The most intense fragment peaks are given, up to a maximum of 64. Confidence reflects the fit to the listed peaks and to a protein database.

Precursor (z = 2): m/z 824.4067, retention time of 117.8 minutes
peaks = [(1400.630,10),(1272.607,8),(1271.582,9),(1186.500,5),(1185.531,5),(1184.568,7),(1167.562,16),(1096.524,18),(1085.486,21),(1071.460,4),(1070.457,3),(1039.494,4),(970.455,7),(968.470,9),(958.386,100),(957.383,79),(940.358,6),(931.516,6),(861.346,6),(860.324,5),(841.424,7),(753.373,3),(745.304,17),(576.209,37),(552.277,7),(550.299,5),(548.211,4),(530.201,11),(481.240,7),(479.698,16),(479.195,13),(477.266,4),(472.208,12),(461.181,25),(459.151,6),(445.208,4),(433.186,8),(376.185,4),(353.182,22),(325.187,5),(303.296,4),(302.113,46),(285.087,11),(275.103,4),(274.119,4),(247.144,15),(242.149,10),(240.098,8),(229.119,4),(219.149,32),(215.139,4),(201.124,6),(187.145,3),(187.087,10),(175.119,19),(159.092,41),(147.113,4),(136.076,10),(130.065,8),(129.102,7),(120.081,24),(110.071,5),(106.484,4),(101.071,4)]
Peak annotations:
147.113 → y1
477.266 → y5
753.373 → y7
968.470 → y9
1096.524 → y11
1167.562 → y12
240.098 → b3
353.182 → b4
481.240 → b5
552.277 → b6
129.102 → y1-H2O
201.124 → y2-NH3
325.187 → a4
101.071 → imm(Q)
120.081 → imm(F)
Candidate peptides:
* AD(-18.01)ALQAGASQFETSAAK, probability 85%
* something unlisted, probability 15%
Chemical formula: C70H110N20O26 | Calculated monoisotopic mass: 1646.7900 Da | Precursor mass error: +5.4 ppm | Explained intensity: 17% | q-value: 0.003 | Observed mass: 1646.799 Da | Order not fixed by the main ion series: A1-A3, G7-A8, S9-Q10, F11-E12, T13-A16

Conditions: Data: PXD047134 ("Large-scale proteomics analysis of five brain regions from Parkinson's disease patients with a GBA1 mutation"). The sample was sourced from Homo sapiens. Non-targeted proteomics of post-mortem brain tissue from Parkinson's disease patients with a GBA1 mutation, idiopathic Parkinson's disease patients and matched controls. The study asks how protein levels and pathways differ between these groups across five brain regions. Experimental condition: material: brain tissue; clinical group: idiopathic Parkinson's disease. Proteolysis was carried out with trypsin. Fragmentation: HCD; instrument: Q Exactive HF.